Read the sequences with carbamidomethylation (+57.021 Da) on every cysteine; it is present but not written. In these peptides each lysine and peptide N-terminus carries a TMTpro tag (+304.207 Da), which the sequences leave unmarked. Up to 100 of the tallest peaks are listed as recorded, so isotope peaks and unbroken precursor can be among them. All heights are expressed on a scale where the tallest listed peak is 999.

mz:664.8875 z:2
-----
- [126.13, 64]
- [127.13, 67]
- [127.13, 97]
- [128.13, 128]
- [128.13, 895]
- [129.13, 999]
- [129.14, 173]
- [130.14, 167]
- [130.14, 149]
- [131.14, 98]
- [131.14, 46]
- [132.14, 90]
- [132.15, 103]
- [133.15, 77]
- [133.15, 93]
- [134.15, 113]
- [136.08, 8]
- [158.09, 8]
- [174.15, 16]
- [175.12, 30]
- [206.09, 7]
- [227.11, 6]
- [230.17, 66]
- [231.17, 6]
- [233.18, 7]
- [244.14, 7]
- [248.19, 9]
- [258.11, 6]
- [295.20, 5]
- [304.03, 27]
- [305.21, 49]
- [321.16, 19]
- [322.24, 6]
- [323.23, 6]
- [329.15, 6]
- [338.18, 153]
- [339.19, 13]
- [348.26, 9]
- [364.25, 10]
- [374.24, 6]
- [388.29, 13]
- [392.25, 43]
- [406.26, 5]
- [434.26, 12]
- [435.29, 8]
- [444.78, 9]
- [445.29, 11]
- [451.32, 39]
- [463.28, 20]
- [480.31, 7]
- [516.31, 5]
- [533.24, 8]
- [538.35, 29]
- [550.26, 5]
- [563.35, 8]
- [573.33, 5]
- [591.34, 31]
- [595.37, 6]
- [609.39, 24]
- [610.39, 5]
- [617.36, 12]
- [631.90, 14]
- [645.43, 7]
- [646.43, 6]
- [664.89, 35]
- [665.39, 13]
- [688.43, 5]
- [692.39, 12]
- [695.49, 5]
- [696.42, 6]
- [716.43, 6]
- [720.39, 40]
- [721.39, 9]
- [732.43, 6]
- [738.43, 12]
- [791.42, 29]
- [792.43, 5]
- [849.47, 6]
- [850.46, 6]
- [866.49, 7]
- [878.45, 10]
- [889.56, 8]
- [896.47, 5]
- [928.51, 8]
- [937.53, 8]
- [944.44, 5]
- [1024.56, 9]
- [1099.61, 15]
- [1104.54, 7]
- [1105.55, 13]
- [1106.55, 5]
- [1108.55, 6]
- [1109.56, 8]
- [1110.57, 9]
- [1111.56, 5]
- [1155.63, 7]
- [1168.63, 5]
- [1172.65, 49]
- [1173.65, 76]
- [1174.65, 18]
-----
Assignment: EQATGSK, good, 90%
Intensity explained: 77%; Backbone bonds with an ion: 5 of 6; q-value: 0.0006; Taxon: Rattus norvegicus; Residues whose order the peaks leave open: Q2-A3
Peak labels: 126.13 is reporter; 127.13 is reporter; 127.13 is reporter; 128.13 is reporter; 128.13 is reporter; 129.13 is reporter; 129.14 is reporter; 130.14 is reporter; 130.14 is reporter; 131.14 is reporter; 131.14 is reporter; 132.14 is reporter; 132.15 is reporter; 133.15 is reporter; 133.15 is reporter; 134.15 is reporter; 305.21 is cleaved tag; 406.26 is a1; 434.26 is b1; 451.32 is y1; 538.35 is y2; 595.37 is y3; 664.89 is parent^2; 665.39 is parent^2 iso1; 696.42 is y4; 791.42 is b5; 792.43 is b5 iso1; 850.46 is a6; 878.45 is b6

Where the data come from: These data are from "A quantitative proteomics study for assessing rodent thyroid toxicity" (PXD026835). Source organism: Rattus norvegicus. Sample conditions: strain: Wistar (RjHan:WI), male; material: liver; fraction: 1. Proteolysis: trypsin. Instrument: Q Exactive HF (fragmentation by HCD).